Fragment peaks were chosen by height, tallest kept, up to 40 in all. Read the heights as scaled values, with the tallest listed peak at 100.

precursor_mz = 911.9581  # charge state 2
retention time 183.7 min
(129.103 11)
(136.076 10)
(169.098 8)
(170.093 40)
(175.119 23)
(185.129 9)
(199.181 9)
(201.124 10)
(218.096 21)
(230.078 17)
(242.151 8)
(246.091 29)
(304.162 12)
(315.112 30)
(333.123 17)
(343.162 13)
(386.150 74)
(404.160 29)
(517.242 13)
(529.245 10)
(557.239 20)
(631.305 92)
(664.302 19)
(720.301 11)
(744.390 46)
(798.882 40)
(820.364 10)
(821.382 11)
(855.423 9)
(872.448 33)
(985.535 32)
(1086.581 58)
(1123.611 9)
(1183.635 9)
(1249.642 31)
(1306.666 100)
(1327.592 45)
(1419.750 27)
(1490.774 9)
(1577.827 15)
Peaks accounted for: 175.119 y1 +R; 304.162 y2 +E; 631.305 y5 +PTE; 744.390 y6 +L; 872.448 y7 +Q; 985.535 y8 +L; 1086.581 y9 +T; 1249.642 y10 +Y; 1306.666 y11 +G; 1419.750 y12 +L; 1490.774 y13 +A; 1577.827 y14 +S; 246.091 b2 +(cam)-GM; 333.123 b3 +S; 404.160 b4 +A; 517.242 b5 +L; 855.423 y7-17; 315.112 b3-18; 386.150 b4-18; 820.364 b8-18; 218.096 a2; 185.129 AL internal; 242.151 LQ internal; 136.076 imm(Y)
Proposed sequence: (cam)-GMSALGYTLQLPTEER (35%) / GM(cam)SALGYTLQLPTEER (30%)
Same sequence; the site is what is uncertain.

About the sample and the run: The proteins were cleaved with trypsin. Mass spectrometer: Q Exactive. Fragmentation method: HCD.